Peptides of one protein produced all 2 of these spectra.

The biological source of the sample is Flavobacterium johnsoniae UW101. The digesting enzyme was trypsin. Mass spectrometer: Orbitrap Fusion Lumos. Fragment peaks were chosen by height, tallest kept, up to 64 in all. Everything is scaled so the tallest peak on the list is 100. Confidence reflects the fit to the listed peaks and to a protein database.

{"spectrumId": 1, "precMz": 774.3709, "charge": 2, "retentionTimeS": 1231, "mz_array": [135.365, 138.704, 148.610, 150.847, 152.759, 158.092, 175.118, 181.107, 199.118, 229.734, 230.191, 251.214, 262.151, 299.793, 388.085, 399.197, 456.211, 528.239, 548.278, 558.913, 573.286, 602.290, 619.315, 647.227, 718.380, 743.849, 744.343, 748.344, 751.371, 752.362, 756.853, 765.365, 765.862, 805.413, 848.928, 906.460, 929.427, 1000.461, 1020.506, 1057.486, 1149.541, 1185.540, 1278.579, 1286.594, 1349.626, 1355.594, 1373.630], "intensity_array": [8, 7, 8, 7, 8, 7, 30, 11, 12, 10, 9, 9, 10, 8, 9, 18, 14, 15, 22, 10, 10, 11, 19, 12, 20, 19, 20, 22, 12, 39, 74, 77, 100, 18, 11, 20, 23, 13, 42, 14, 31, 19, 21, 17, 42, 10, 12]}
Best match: (ac)-RAEENTSVAGQTSR
Assignment confidence: 90%
Fragment ions: 158.092 y1-NH3, 175.118 y1, 199.118 b1, 262.151 y2, 399.197 b3, 456.211 b8-H2O^2, 528.239 b4, 548.278 y5, 602.290 y6-NH3, 619.315 y6, 718.380 y7, 765.365 precursor-H2O^2, 765.862 precursor-NH3^2, 805.413 y8, 906.460 y9, 929.427 b8, 1000.461 b9, 1020.506 y10, 1057.486 b10, 1149.541 y11, 1185.540 b11, 1278.579 y12, 1286.594 b12, 1349.626 y13, 1373.630 b13

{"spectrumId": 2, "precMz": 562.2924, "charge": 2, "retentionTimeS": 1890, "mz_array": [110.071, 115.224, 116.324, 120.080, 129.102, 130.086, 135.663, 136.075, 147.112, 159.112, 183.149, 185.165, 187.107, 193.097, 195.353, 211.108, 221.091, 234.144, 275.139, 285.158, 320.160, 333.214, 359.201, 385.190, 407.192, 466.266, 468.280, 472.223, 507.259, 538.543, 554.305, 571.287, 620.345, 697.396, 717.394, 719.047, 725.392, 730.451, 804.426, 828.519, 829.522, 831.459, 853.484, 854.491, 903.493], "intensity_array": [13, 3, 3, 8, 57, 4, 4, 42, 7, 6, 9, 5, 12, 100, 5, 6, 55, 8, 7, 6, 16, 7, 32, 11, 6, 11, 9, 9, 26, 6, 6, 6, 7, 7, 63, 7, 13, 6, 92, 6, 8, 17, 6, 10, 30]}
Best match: GYVSPIC(pam)VSK
Assignment confidence: 90%
Fragment ions: 129.102 y1-H2O, 130.086 y1-NH3, 136.075 immonium Y, 147.112 y1, 159.112 internal-VS-CO, 187.107 internal-VS, 193.097 a2, 221.091 b2, 234.144 y2, 320.160 b3, 333.214 y3, 359.201 y6^2, 385.190 internal-PIC(pam), 407.192 b4, 472.223 internal-SPIC(pam), 507.259 y4, 571.287 internal-PIC(pam)VS, 620.345 y5, 717.394 y6, 804.426 y7, 903.493 y8

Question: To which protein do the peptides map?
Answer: Proline dehydrogenase (Fjoh_2814, A5FG39).

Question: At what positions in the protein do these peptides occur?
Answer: GYVSPICVSK (258-267), RAEENTSVAGQTSR (361-374).

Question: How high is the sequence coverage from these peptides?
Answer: Together they cover 24 out of 389 residues (6%).